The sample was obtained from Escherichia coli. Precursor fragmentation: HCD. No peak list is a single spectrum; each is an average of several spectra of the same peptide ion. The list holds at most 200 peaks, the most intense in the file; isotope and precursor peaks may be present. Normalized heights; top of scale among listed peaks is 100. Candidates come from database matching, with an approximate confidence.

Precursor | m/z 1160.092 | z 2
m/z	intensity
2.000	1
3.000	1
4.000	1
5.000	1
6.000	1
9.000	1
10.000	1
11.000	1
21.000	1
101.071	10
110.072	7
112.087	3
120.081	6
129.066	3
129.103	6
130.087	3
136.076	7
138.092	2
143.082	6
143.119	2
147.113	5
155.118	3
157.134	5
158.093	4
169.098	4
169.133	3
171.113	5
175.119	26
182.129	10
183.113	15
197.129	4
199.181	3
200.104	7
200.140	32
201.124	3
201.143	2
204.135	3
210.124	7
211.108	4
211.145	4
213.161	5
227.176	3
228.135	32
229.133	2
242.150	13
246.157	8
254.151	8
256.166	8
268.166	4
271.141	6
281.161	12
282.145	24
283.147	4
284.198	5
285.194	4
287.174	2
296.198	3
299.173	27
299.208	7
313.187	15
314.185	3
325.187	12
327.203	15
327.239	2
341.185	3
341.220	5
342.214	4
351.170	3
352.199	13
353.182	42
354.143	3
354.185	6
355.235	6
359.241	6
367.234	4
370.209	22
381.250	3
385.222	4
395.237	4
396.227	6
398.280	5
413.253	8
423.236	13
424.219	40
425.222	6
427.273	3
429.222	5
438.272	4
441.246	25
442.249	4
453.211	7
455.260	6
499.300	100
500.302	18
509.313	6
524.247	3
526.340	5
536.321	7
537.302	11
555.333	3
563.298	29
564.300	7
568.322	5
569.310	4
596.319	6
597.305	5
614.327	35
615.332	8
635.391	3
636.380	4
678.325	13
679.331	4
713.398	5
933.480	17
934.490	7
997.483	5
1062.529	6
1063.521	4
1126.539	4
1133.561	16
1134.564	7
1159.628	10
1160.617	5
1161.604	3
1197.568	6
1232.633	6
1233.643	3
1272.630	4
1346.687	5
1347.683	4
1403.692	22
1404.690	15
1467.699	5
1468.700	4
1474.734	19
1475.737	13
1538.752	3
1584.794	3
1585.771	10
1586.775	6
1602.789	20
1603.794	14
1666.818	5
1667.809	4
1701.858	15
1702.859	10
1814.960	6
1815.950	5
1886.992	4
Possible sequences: {"QVAAALVQAGNVAEGYVN(deam)GM(ox)LAR": "99%"}
PTMs: deamidation on N18 and oxidation on M20 | Molecular formula: C99H163N29O33S | Share of listed intensity explained: 78% | Cleavages seen: 14 of 22 | Protein: Multiphosphoryl transfer protein (fruB, P69811) | Residues the ladder does not order: Q1-V2, L6-Q8, G10-V12, G15-V17, G19-M20
Peak labels: 101.071 [a1], 112.087 [R-NH3 immonium], 129.066 [int AG], 136.076 [Y immonium], 143.082 [int AA], 143.119 [int VA-CO], 158.093 [y1-NH3], 171.113 [int VA], 175.119 [y1], 200.104 [int QA], 200.140 [a2], 201.143 [a2 13C], 210.124 [b2-H2O], 211.108 [b2-NH3], 213.161 [int LV], 228.135 [b2], 229.133 [y2-NH3], 242.150 [int VAA], 246.157 [y2], 256.166 [int AAL], 271.141 [int GNV], 281.161 [b3-H2O], 282.145 [b3-NH3], 283.147 [b3-NH3 13C], 284.198 [int ALV], 299.173 [b3], 313.187 [int VAAA], 314.185 [int VAAA 13C], 327.203 [int AAAL], 341.220 [int LVQ], 342.214 [y3-NH3], 352.199 [b4-H2O], 353.182 [b4-NH3], 354.185 [b4-NH3 13C], 355.235 [int AALV], 359.241 [y3], 370.209 [b4], 413.253 [a5], 423.236 [b5-H2O], 424.219 [b5-NH3], 425.222 [b5-NH3 13C], 441.246 [b5], 442.249 [b5 13C], 499.300 [y5-CH4SO], 500.302 [y5-CH4SO 13C], 536.321 [b6-H2O], 537.302 [b6-NH3], 563.298 [y5], 564.300 [y5 13C], 614.327 [y6-CH4SO], 615.332 [y6-CH4SO 13C], 635.391 [b7-H2O], 636.380 [b7-NH3], 678.325 [y6], 679.331 [y6 13C], 713.398 [y7-CH4SO], 933.480 [y9-CH4SO], 934.490 [y9-CH4SO 13C], 997.483 [y9], 1062.529 [y10-CH4SO], 1063.521 [y10-CH4SO 13C], 1126.539 [y10], 1133.561 [y11-CH4SO], 1134.564 [y11-CH4SO 13C], 1197.568 [y11], 1232.633 [y12-CH4SO], 1233.643 [y12-CH4SO 13C], 1346.687 [y13-CH4SO], 1347.683 [y13-CH4SO 13C], 1403.692 [y14-CH4SO], 1404.690 [y14-CH4SO 13C], 1467.699 [y14], 1468.700 [y14 13C], 1474.734 [y15-CH4SO], 1475.737 [y15-CH4SO 13C], 1538.752 [y15], 1602.789 [y16-CH4SO], 1603.794 [y16-CH4SO 13C], 1701.858 [y17-CH4SO], 1702.859 [y17-CH4SO 13C], 1814.960 [y18-CH4SO], 1815.950 [y18-CH4SO 13C]